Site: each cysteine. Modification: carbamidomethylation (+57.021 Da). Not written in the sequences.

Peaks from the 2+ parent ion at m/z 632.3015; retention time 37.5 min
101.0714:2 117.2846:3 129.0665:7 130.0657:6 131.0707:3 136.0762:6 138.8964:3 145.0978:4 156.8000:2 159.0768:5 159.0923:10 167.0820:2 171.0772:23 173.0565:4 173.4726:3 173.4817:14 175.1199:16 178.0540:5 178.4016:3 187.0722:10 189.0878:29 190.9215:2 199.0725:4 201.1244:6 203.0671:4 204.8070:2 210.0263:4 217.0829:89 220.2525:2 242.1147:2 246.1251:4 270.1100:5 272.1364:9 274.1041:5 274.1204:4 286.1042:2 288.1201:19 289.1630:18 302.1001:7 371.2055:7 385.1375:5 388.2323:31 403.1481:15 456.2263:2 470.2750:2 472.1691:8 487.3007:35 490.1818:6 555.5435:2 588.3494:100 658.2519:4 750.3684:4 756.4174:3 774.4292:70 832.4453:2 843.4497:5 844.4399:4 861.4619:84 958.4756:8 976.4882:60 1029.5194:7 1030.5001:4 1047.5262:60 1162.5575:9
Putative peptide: TDADSWTVVNR
Confidence in the match: firm
Mods: none; Chemical formula: C53H82N16O20; Calculated mass: 1262.5891 Da; Error: -0.5 ppm; Intensity explained: 87%; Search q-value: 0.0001; From protein: Protein DVU_0535 (DVU_0535, P33389); Protein positions: 84-94; Observed mass: 1262.588 Da; Residues whose order the peaks leave open: none
Peak assignments:
159.08,internal-DA-CO
159.09,immonium W
175.12,y1
187.07,internal-DA
189.09,a2
199.07,b2-H2O
201.12,internal-TV
203.07,internal-DS
217.08,b2
246.13,internal-SW-CO
270.11,b3-H2O
272.14,y2-NH3
274.10,internal-ADS
274.12,internal-SW
288.12,b3
289.16,y2
302.10,internal-DAD
371.21,y3-NH3
385.14,b4-H2O
388.23,y3
403.15,b4
470.28,y4-NH3
472.17,b5-H2O
487.30,y4
490.18,b5
588.35,y5
658.25,b6-H2O
756.42,y6-H2O
774.43,y6
843.45,y7-H2O
844.44,y7-NH3
861.46,y7
958.48,y8-H2O
976.49,y8
1029.52,y9-H2O
1030.50,y9-NH3
1047.53,y9
1162.56,y10

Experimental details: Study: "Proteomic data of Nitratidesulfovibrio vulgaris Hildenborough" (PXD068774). Sample source (organism): Nitratidesulfovibrio vulgaris str. Hildenborough. Sample conditions: strain: Hildenborough DSM 644; material: whole cell pellet; treatment: no sulfamethoxazole; dose: 0 µM; medium: hydrogen, acetate, sulfate; time: day 31, late stationary phase; extract: tryptic digest of crude extract. The peptides result from digestion with trypsin. Acquisition details: instrument Orbitrap Fusion, fragmentation HCD.